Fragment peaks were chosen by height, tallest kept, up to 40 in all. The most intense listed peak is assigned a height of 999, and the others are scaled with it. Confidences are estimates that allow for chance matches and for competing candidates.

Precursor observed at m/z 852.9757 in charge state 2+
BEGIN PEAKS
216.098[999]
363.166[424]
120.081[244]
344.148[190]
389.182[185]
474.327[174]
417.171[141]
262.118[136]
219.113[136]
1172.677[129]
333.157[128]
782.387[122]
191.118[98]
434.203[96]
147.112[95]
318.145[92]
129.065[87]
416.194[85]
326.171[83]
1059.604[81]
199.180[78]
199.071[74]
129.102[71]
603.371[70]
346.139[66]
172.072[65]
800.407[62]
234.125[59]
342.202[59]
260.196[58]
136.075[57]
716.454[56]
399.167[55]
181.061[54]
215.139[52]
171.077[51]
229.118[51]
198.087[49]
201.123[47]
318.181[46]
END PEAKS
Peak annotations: {"147.112": "y1", "260.196": "y2", "474.327": "y4", "603.371": "y5", "716.454": "y6", "1172.677": "y10", "216.098": "b2", "363.166": "b3", "434.203": "b4", "129.102": "y1-18", "198.087": "b2-18", "199.071": "b2-17", "346.139": "b3-17", "416.194": "b4-18", "191.118": "internal FA-28", "201.123": "internal LD-28", "215.139": "internal TL", "219.113": "internal FA", "229.118": "internal LD", "234.125": "internal NF-28", "262.118": "internal NF", "318.181": "internal FAV", "333.157": "internal NFA", "342.202": "internal DII", "120.081": "immonium F"}
Suggested sequence: TNFAVLDDIIETLIK
Confidence: 0.99
PTMs: none
Calculated mass: 1703.9346 Da
Share of listed intensity explained: 71%
Bond coverage: 9 of 14
Protein's organism: Priestia megaterium
Measured neutral mass: 1703.937 Da
Residues whose order the peaks leave open: T1-N2, L6-I9, T12-L13

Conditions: This sample is of Priestia megaterium NBRC 15308 = ATCC 14581 origin. The study examines the expression of two isoleucyl-tRNA synthetase genes (ileS1, constitutive; ileS2, stress-induced and conferring mupirocin resistance) in Priestia megaterium. Cells were grown under control conditions and with mupirocin, and their proteomes were analysed. Conditions of this sample: strain: NBRC 15308 (ATCC 14581). Digestion of the proteins employed trypsin. What were the spectra measured on? Q Exactive.